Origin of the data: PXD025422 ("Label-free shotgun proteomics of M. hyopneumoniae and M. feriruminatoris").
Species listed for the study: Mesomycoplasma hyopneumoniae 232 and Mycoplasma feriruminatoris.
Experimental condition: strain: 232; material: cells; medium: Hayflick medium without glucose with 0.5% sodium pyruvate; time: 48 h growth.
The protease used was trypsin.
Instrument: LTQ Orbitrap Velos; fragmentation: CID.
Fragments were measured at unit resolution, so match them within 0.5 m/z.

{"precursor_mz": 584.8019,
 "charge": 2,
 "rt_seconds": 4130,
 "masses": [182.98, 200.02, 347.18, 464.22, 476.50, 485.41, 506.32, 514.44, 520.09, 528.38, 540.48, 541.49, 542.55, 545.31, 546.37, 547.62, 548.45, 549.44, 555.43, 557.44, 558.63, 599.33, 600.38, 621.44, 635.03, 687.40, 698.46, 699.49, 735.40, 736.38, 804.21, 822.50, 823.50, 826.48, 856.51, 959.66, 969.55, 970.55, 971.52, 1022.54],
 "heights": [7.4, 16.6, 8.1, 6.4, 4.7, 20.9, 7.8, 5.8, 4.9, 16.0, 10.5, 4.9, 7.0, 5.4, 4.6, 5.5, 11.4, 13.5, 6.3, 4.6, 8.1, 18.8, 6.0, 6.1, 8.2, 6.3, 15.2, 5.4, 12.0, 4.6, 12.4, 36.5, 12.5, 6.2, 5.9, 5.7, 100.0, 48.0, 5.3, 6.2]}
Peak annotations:
506.32,y4
621.44,y5
735.40,y6
822.50,y7
969.55,y8
485.41,y8^2
549.44,y9^2
200.02,b2
347.18,b3
548.45,b5
1022.54,b9
540.48,y9-18^2
182.98,b2-17
736.38,y6 iso1
823.50,y7 iso1
970.55,y8 iso1
Suggested sequence: AQFSNDFLVK, 99%
Elemental formula: C54H81N13O16 | Calculated mass: 1167.5924 Da | Error: -2.7 ppm | Share of listed intensity explained: 64% | Bond coverage: 7 of 9 | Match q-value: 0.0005 | Source protein: Probable endonuclease 4 (nfo, Q601Y6) | Location: 83-92 | Order not shown by the fragments: F7-V9